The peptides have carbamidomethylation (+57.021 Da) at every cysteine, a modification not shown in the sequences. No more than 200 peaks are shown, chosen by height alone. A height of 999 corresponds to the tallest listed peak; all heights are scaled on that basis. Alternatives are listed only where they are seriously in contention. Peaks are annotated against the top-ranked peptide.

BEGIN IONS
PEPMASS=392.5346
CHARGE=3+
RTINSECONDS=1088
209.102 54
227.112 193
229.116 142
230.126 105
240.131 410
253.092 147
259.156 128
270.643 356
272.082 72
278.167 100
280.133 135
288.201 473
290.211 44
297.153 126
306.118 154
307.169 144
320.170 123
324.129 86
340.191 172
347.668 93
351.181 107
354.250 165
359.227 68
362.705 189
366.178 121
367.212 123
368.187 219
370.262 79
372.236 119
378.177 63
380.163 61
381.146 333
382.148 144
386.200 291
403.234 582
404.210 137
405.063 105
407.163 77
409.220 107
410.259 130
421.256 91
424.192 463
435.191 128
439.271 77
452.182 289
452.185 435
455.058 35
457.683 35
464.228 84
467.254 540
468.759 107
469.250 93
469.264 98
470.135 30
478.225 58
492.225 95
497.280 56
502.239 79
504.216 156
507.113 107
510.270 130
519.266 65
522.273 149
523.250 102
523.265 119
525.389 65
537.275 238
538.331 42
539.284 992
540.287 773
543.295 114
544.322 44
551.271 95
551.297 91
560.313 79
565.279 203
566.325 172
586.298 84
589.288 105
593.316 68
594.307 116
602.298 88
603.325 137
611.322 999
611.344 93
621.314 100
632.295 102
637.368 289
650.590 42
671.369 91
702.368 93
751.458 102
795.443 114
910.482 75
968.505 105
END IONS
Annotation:
y2 288.20
y3 403.23
y4^2+ 270.64
y5 611.32
y6^2+ 362.71
y7 795.44
y8 910.48
b2 209.10
b4 381.15
b5 452.19
b6 565.28
y3-NH3 386.20
y4-H2O 522.27
y4-NH3 523.27
y5-H2O 593.32
y5-NH3 594.31
b8-H2O^2+ 378.18
a5 424.19
a6 537.28
internal AHD 324.13
internal HDL 366.18
b4 M+1 382.15
Putative IDs:
  HAGDAIAHDLR: near certain
Mods: none; Elemental formula: C49H78N18O16; Calculated mass: 1174.5843 Da; Mass error: -2.0 ppm; Intensity explained: 36%; Backbone bonds with an ion: 8 of 10; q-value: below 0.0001; Stretches of unproven order: H1-A2, L10-R11

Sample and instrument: Biological source: Caulobacter vibrioides NA1000. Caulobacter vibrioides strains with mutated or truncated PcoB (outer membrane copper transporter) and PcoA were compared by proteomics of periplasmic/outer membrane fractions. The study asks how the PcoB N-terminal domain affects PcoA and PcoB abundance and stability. Recorded for this sample: strain: NA1000; medium: PYE. Protein cleavage by trypsin. The mass spectrometer used for acquisition was timsTOF Pro.